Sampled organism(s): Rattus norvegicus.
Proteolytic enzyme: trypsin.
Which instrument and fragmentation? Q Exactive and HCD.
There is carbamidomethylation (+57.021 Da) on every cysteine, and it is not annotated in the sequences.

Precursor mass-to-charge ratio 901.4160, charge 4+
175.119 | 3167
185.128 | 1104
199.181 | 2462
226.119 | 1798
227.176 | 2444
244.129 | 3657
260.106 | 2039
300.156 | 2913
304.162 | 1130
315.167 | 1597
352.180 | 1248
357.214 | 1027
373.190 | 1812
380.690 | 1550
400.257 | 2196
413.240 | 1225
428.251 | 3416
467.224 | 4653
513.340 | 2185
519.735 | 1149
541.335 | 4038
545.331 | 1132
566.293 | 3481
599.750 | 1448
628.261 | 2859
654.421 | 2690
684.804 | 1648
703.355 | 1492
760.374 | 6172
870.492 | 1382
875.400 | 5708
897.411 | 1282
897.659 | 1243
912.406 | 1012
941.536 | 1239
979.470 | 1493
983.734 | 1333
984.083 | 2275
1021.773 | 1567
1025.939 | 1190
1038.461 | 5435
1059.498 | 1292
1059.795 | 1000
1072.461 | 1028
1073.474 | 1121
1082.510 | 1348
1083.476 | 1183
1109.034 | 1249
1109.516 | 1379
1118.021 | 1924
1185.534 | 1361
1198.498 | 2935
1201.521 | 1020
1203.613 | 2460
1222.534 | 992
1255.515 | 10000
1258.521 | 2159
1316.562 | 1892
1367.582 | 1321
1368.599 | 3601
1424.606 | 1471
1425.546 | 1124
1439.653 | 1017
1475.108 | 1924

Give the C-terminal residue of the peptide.
It is arginine (R).

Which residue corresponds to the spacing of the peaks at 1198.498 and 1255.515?
Difference 57.017, in line with glycine (G) (residue mass 57.021).

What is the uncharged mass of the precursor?
Subtract 1.00728 from the m/z and multiply the result by 4: 3601.635 Da.

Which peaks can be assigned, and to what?
175.119 is y1, 304.162 is y2, 467.224 is y3, 566.293 is y4, 703.355 is y5, 352.180 is y5 2+, 760.374 is y6, 380.690 is y6 2+, 875.400 is y7, 1038.461 is y8, 519.735 is y8 2+, 1198.498 is y9, 599.750 is y9 2+, 1255.515 is y10, 628.261 is y10 2+, 1368.599 is y11, 684.804 is y11 2+, 1025.939 is y17 2+, 1475.108 is y25 2+, 244.129 is b2, 315.167 is b3, 428.251 is b4, 541.335 is b5, 654.421 is b6, 870.492 is b8, 941.536 is b9, 1203.613 is b11, 1082.510 is b19 2+, 1118.021 is b20 2+, 226.119 is b2-H2O, 1109.516 is b20-NH3 2+, 400.257 is a4, 513.340 is a5, 185.128 is internal-AI, 199.181 is internal-IL-CO, 227.176 is internal-IL, 300.156 is internal-DAI, 413.240 is internal-DAIL

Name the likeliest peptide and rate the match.
#1 KDAILLTDAFDFSDHCLNSALGCYDGHVYER 0.99